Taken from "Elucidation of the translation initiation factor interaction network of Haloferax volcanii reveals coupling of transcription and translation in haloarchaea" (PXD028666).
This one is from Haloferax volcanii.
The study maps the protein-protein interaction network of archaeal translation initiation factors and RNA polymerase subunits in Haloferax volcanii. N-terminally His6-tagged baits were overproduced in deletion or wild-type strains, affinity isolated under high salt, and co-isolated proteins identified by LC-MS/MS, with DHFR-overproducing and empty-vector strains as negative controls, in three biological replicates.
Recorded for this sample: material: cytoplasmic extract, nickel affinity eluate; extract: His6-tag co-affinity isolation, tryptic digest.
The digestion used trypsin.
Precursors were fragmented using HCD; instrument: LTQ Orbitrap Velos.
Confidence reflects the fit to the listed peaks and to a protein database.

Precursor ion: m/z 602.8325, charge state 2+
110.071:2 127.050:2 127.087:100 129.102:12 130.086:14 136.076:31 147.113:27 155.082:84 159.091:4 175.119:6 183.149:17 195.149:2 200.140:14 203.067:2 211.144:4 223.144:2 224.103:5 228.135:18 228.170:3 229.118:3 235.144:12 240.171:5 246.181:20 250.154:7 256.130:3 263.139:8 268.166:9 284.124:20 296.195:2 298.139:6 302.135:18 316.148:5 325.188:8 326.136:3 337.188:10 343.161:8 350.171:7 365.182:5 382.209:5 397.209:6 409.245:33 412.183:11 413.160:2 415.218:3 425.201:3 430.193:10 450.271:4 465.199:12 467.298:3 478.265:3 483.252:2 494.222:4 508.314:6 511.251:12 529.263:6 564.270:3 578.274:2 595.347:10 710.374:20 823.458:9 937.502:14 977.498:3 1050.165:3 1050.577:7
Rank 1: GPLNIDSVYVK 0.99
Monoisotopic mass: 1203.6499 Da
Precursor mass error: +0.4 ppm
Matched intensity: 85%
Cleavages seen: 9 of 10
Species: Haloferax volcanii
Observed mass: 1203.650 Da
Marked peaks: 127.09 = a2 | 129.10 = y1-18 | 130.09 = y1-17 | 136.08 = imm(Y) | 147.11 = y1 | 155.08 = b2 | 183.15 = internal PL-28 | 200.14 = internal LN-28 | 203.07 = internal DS | 211.14 = internal PL | 228.14 = internal LN | 228.17 = y2-18 | 229.12 = internal ID | 235.14 = internal VY-28 | 240.17 = a3 | 246.18 = y2 | 250.15 = b3-18 | 263.14 = internal VY | 268.17 = b3 | 284.12 = internal DSV-18 | 298.14 = internal IDS-18 | 302.14 = internal DSV | 316.15 = internal IDS | 325.19 = internal PLN | 343.16 = internal NID | 350.17 = internal SVY | 365.18 = b4-17 | 382.21 = b4 | 409.25 = y3 | 415.22 = internal IDSV | 430.19 = internal NIDS | 465.20 = internal DSVY | 478.27 = b5-17 | 508.31 = y4 | 595.35 = y5 | 710.37 = y6 | 823.46 = y7 | 937.50 = y8 | 1050.58 = y9